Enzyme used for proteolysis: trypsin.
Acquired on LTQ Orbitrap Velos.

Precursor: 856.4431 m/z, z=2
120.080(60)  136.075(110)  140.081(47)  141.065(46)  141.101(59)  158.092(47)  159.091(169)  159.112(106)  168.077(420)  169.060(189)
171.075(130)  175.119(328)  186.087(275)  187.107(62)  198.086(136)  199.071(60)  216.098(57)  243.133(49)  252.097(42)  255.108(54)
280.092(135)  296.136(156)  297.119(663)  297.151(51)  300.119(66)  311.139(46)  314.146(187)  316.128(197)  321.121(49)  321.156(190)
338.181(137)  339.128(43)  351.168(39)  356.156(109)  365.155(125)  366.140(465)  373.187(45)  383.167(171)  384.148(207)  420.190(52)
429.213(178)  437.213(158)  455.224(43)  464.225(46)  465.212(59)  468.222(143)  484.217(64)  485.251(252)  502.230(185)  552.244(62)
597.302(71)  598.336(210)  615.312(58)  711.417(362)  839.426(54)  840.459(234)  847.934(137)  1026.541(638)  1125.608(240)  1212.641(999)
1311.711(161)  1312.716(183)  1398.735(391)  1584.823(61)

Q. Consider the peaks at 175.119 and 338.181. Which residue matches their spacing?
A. The gap is 163.062, which matches tyrosine (Y), residue mass 163.063.

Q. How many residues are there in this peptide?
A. The peptide is 14 residues long.

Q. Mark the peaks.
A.
175.119 y1
338.181 y2
485.251 y3
598.336 y4
711.417 y5
840.459 y6
1026.541 y7
1125.608 y8
1212.641 y9
1311.711 y10
1398.735 y11
186.087 b2
314.146 b3
321.156 y2-17
468.222 y3-17
168.077 b2-18
169.060 b2-17
296.136 b3-18
297.119 b3-17
383.167 b4-18
384.148 b4-17
158.092 a2
847.934 precursor-17^2
159.112 internal SV-28
187.107 internal SV
198.086 internal QS-18
216.098 internal QS
243.133 internal EL
311.139 internal FY
316.128 internal WE
373.187 internal SVW
429.213 internal WEL
502.230 internal SVWE
120.080 imm F
136.075 imm Y
159.091 imm W
1312.716 y10 13C

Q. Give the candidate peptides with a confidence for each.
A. QGQSVSVWELLFYR 99%

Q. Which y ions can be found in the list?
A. y1, y2, y3, y4, y5, y6, y7, y8, y9, y10 and y11.

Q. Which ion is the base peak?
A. The annotation at m/z 1212.641 is y9, which stands for the last 9 residues (SVWELLFYR), charge 1+.